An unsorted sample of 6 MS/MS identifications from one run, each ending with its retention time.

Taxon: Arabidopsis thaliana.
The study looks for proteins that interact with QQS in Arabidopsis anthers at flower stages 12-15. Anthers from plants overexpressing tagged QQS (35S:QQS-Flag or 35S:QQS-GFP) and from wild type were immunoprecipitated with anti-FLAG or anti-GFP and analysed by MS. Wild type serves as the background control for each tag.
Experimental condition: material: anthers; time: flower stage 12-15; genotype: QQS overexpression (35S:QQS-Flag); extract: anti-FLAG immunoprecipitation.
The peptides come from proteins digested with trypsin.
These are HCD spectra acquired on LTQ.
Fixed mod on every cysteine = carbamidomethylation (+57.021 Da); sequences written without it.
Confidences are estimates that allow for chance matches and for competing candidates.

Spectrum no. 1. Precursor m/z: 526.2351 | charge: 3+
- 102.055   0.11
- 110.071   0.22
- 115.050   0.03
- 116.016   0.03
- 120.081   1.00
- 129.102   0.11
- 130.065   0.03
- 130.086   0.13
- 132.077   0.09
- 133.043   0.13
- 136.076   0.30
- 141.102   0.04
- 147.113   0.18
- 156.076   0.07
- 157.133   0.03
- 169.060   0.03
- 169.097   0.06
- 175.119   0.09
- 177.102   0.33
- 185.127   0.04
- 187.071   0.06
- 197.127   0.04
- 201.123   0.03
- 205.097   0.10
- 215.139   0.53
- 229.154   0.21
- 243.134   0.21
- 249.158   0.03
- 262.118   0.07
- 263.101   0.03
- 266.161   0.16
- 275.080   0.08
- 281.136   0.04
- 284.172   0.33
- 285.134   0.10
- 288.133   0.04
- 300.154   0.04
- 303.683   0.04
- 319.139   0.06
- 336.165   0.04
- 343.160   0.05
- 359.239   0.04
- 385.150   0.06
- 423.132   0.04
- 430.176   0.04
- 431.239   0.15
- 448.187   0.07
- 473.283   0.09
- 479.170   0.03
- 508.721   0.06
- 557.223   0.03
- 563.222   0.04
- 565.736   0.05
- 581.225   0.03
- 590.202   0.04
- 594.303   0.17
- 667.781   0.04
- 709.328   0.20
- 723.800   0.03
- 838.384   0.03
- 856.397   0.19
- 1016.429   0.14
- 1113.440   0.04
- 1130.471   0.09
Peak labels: immonium E 102.055, immonium H 110.071, immonium F 120.081, y1-H2O+ 129.102, y1-NH3+ 130.086, immonium C(cam) 133.043, immonium Y 136.076, y1+ 147.113, int(EG-H2O) 169.060, int(GF-CO) 177.102, int(EG) 187.071, int(GF) 205.097, a2+ 215.139, b2+ 243.134, int(FN) 262.118, int(FD) 263.101, y2-H2O+ 266.161, int(NC) 275.080, y2+ 284.172, int(FH) 285.134, b3+ 300.154, int(GFN) 319.139, int(CFD) 423.132, y3+ 431.239, int(GFNC) 479.170, y7++ 508.721, y8-NH3++ 557.223, int(DYFH) 563.222, y8++ 565.736, y4+ 594.303, y10++ 667.781, y5+ 709.328, y11-NH3++ 723.800, y6-H2O+ 838.384, y6+ 856.397, y7+ 1016.429, y8-NH3+ 1113.440, y8+ 1130.471
Ranked matches: {"IEGFNCFDYFHK": 0.99}
RT: 43.3 min

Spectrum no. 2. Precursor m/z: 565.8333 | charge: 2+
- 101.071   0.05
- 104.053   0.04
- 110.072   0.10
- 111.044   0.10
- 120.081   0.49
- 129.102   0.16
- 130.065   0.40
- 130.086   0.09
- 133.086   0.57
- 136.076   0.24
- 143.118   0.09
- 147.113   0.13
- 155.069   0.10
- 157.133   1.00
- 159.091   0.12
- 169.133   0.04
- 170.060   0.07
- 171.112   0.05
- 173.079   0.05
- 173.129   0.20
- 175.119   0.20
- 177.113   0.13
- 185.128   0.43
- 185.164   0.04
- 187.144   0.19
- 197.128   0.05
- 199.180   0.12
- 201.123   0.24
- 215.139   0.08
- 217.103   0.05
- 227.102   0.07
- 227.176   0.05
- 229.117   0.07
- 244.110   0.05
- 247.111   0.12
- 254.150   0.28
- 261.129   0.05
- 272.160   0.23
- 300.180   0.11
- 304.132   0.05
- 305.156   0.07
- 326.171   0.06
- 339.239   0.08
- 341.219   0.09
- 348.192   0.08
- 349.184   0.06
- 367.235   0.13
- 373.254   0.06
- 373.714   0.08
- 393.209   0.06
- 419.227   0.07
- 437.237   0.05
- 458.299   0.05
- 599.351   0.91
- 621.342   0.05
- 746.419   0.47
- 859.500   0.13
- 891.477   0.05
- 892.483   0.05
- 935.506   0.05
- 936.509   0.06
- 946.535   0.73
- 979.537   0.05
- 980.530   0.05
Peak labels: immonium F 120.081, a2+ 157.133, int(IS-CO) 173.129, y1+ 175.119, b2+ 185.128, int(IS) 201.123, int(PE) 227.102, int(EV) 229.117, b3-H2O+ 254.150, b3+ 272.160, y5++ 300.180, int(PEV) 326.171, int(SLF) 348.192, b4-H2O+ 367.235, y3+ 373.254, y6++ 373.714, y5+ 599.351, y6+ 746.419, y7+ 859.500, y8+ 946.535
Ranked matches: {"AISLFPEVVR": 0.99}
RT: 48.6 min

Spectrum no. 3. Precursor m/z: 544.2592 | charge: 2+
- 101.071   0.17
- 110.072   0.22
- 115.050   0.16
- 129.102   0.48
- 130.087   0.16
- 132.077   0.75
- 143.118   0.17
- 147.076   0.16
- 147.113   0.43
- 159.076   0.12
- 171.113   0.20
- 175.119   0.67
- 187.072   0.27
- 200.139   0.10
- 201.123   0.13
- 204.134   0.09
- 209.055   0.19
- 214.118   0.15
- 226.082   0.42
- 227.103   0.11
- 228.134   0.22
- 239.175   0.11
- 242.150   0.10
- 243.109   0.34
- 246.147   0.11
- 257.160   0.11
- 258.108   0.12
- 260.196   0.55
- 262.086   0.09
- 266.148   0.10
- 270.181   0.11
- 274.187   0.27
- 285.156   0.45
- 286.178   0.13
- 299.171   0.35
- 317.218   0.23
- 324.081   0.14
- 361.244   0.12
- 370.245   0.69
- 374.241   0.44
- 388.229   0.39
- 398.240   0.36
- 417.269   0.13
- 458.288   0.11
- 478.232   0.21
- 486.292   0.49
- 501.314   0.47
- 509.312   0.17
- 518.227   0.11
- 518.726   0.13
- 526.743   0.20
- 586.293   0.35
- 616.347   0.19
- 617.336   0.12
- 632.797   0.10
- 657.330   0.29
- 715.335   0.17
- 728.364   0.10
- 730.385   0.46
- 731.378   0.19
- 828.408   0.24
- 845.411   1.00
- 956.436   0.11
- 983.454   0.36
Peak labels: immonium Q 101.071, y1+ 175.119, b2-NH3+ 226.082, b2+ 243.109, y2-NH3+ 257.160, y2+ 274.187, y3+ 388.229, y8-H2O++ 478.232, y4+ 501.314, y5+ 616.347, y6+ 730.385, y7+ 845.411, y8-NH3+ 956.436
Ranked matches: {"NQDNDLNVR": 0.99}
RT: 9.7 min

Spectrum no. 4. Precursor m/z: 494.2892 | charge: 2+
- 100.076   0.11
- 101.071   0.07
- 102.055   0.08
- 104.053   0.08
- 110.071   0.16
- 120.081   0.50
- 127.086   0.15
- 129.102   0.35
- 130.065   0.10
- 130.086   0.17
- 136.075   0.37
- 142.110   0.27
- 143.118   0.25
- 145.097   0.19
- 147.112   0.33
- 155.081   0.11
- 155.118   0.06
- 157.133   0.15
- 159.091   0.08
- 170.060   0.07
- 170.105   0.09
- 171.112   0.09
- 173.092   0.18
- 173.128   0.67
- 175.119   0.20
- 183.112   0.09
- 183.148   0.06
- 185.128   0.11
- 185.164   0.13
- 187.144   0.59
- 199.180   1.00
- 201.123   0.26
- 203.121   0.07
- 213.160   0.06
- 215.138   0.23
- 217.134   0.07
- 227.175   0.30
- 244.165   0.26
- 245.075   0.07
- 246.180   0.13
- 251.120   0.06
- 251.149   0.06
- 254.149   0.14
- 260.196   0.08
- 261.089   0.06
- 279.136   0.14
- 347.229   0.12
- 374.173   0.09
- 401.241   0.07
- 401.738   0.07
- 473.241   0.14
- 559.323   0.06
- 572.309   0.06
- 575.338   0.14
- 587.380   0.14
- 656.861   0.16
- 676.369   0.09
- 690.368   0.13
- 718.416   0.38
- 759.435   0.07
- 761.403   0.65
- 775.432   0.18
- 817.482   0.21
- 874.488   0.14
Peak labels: y1-H2O+ 129.102, y1-NH3+ 130.086, y1+ 147.112, a2+ 199.180, b2+ 227.175, y2+ 260.196, y3+ 347.229, y5+ 575.338, y6+ 690.368, y7+ 761.403, y8+ 874.488
Ranked matches: {"LLADLDSLK": 0.99}
RT: 36.7 min

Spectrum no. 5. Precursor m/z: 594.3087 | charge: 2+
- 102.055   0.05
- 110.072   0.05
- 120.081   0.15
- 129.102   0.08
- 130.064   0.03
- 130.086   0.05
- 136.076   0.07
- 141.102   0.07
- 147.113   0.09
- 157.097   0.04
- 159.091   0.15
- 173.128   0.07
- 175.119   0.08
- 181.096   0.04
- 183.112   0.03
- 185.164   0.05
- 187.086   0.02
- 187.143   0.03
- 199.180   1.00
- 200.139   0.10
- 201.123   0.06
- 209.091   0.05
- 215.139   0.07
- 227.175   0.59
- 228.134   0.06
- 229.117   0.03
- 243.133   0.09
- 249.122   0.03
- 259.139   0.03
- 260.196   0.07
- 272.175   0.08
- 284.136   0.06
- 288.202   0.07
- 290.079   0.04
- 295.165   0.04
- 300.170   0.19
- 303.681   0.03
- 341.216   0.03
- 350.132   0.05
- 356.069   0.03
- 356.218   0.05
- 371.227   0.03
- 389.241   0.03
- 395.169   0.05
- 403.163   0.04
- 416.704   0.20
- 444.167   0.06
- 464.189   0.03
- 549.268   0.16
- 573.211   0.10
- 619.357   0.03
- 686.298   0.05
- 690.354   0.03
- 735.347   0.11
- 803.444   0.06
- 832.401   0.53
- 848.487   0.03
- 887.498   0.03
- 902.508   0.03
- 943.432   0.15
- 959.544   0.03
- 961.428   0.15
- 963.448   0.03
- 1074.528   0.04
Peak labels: immonium E 102.055, y1-H2O+ 129.102, y1-NH3+ 130.086, y1+ 147.113, immonium W 159.091, a2+ 199.180, int(LE-CO) 215.139, b2+ 227.175, int(LE) 243.133, y2+ 260.196, int(CE) 290.079, b3+ 356.218, y3-H2O+ 371.227, y3+ 389.241, int(CEL) 403.163, y6++ 416.704, int(PWC) 444.167, y4+ 549.268, int(EPWC) 573.211, int(PWCEL) 686.298, y5+ 735.347, y6+ 832.401, y7-H2O+ 943.432, y8+ 1074.528
Ranked matches: {"LLEPWCELK": 0.99}
RT: 44.4 min

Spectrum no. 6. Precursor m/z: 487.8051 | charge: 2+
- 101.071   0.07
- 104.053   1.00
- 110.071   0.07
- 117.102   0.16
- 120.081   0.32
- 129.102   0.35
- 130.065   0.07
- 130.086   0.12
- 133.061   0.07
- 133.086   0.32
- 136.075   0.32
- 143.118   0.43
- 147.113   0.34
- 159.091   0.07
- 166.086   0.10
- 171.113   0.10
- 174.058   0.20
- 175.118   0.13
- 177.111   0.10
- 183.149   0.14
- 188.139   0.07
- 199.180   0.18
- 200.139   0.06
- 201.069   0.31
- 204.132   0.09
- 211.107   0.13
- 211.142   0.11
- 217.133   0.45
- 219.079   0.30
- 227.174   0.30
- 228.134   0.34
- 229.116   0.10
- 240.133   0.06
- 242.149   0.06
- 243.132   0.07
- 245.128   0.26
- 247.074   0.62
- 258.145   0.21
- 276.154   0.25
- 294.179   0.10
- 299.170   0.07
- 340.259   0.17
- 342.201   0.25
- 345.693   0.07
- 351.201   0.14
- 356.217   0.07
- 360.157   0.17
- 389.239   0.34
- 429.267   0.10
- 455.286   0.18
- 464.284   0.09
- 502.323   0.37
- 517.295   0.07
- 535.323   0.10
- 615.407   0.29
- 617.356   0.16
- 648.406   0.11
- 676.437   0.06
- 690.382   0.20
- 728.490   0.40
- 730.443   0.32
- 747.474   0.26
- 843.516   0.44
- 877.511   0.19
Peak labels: immonium Q 101.071, immonium F 120.081, y1-H2O+ 129.102, y1-NH3+ 130.086, y1+ 147.113, a2+ 200.139, b2-NH3+ 211.107, b2+ 228.134, y2+ 294.179, y4+ 464.284, y5+ 535.323, y6+ 648.406, y7-NH3+ 730.443, y7+ 747.474
Ranked matches: {"VQVLAGLFK": 0.99}
RT: 46.7 min